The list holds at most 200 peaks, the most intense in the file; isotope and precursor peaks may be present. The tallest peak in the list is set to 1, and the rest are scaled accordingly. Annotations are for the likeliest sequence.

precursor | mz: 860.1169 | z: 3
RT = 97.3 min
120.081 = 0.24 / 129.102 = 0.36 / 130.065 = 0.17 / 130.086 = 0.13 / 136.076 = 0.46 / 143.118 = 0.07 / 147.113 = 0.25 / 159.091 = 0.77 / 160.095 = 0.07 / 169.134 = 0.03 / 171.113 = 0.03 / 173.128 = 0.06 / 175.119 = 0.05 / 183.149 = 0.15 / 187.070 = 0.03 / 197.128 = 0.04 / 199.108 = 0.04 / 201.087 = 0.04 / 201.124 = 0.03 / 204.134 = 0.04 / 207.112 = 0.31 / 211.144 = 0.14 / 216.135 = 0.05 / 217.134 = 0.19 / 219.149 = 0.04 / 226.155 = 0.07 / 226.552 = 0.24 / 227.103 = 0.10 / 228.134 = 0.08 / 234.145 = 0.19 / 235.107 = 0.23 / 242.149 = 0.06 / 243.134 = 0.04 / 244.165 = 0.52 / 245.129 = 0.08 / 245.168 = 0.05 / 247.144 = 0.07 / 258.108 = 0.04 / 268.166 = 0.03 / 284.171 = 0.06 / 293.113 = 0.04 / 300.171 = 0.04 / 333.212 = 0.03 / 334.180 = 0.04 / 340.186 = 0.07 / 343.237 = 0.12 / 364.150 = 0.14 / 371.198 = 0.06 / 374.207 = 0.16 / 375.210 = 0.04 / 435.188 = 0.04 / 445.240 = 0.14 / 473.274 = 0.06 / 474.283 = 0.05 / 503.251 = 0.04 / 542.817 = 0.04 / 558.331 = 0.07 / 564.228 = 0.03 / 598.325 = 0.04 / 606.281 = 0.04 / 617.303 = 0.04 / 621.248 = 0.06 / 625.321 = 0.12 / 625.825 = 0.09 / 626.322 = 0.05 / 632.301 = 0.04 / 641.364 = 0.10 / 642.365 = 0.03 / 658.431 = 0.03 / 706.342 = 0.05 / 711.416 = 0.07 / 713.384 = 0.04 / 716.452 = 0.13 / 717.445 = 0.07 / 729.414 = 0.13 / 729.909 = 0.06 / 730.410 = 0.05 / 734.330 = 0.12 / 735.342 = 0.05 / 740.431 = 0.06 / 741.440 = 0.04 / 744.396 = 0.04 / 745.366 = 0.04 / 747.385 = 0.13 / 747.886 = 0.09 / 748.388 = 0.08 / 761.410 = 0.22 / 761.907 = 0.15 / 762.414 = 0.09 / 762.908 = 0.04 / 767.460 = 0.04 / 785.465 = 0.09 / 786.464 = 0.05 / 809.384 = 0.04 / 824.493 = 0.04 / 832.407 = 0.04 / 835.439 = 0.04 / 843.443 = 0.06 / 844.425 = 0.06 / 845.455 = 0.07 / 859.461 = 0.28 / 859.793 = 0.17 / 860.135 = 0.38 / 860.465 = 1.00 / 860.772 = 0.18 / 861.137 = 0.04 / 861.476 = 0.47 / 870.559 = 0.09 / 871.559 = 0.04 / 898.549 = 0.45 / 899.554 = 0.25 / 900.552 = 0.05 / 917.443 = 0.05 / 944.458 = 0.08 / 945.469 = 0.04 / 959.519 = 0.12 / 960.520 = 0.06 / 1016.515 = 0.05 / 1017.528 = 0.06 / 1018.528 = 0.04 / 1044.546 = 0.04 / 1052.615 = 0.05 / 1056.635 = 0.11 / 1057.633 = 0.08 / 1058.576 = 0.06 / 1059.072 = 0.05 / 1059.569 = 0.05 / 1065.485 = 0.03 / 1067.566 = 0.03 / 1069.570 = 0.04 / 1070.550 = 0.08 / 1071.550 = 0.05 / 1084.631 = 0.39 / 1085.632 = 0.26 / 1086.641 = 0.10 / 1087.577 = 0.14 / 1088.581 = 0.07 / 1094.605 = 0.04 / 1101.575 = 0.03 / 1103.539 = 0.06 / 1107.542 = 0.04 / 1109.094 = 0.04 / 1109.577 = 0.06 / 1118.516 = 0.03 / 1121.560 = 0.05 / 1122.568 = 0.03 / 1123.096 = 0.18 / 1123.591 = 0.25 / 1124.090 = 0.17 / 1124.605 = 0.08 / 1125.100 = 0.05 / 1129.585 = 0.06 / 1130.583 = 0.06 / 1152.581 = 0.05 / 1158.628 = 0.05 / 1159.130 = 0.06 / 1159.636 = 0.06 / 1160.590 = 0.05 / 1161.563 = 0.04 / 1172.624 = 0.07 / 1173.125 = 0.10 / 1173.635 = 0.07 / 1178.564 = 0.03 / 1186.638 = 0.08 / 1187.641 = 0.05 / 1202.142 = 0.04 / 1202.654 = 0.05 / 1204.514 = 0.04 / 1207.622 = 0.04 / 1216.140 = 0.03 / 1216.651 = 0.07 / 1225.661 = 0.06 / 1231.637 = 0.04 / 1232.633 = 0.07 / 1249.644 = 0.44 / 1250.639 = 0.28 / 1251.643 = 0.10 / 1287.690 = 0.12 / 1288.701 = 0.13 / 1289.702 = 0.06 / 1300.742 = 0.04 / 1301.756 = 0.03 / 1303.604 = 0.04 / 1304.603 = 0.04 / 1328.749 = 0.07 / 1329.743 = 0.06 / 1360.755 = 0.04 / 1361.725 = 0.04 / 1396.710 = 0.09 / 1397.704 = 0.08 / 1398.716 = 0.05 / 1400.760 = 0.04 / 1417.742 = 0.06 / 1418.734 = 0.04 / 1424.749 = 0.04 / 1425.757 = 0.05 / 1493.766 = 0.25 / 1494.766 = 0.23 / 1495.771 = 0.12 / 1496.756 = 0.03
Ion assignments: y1-H2O (129.102), y1-NH3 (130.086), Imm-Y (136.076), y1 (147.113), a2 (207.112), y2-H2O (226.155), b2 (235.107), y2 (244.165), y2 13C (245.168), int. AEG (258.108), int. GIP (268.166), int. EPL (340.186), y3 (343.237), b3 (364.150), int. PIY (374.207), int. PIY 13C (375.210), b4 (435.188), int. PLYV (473.274), int. EPLY (503.251), int. PIYAI (558.331), b5 (564.228), b6 (621.248), a7 (706.342), b7 (734.330), y8 (959.519), y8 13C (960.520), y9-H2O (1069.570), y9-NH3 (1070.550), y9-NH3 13C (1071.550), y9 (1087.577), y9 13C (1088.581), b10 (1107.542), y21²⁺ (1172.624), y21²⁺ 13C (1173.125), y21²⁺ 13C2 (1173.635), b11 (1178.564), y10 (1186.638), y10 13C (1187.641), y11 (1287.690), y11 13C (1288.701), y11 13C2 (1289.702)
Interpretation: AYEAEGIPIYAITVQNEPLYVPK
Chance of being right: 0.99
Alternative assignments: none in contention
Modifications: none; Calculated monoisotopic mass: 2577.3367 Da; Precursor error: -3.0 ppm; Bonds covered: 15 of 22; Residues the ladder does not order: A1-Y2, P8-Y10, N16-Y20

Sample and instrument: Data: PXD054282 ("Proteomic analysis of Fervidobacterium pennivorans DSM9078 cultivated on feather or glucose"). Sampled organism(s): Fervidobacterium pennivorans DSM 9078. Conditions of this sample: strain: DSM 9078; genome: CP003260. The digestion used trypsin. Acquisition instrument: Orbitrap Exploris 480.